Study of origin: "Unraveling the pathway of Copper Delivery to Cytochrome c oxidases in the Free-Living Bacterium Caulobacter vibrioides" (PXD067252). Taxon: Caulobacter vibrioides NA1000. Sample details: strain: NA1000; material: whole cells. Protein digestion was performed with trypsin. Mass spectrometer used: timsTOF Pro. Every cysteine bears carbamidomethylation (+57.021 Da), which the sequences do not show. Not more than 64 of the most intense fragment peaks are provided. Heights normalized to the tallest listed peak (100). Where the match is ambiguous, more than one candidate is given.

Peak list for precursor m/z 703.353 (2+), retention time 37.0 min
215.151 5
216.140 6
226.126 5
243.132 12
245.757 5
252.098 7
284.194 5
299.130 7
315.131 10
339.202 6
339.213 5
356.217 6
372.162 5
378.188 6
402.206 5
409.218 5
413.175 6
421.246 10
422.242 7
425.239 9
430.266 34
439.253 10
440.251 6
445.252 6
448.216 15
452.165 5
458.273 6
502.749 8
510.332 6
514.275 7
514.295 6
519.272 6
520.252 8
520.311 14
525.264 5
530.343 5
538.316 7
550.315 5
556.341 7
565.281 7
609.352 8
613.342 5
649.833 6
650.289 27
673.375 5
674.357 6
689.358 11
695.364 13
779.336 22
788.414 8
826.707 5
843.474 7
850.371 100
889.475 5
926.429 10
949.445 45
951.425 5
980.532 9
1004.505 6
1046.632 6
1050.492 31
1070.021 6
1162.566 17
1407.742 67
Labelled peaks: b2 at 243.132 | b3 at 356.217 | b4-H2O at 439.253 | y4 at 448.216 | b5-H2O at 538.316 | b5 at 556.341 | b6-H2O at 609.352 | y6 at 650.289 | y7 at 779.336 | y8 at 850.371 | y9 at 949.445 | y10 at 1050.492
Matches:
  EILTVAEMAASDR [almost certain]
Elemental formula: C58H100N16O22S; Bond coverage: 7 of 12; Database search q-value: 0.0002; Protein: Bifunctional NAD(P)H-hydrate repair enzyme (nnrE, A0A0H3C9N6); Species: Caulobacter vibrioides; Residues whose order the peaks leave open: E1-I2, M8-A9, A10-R13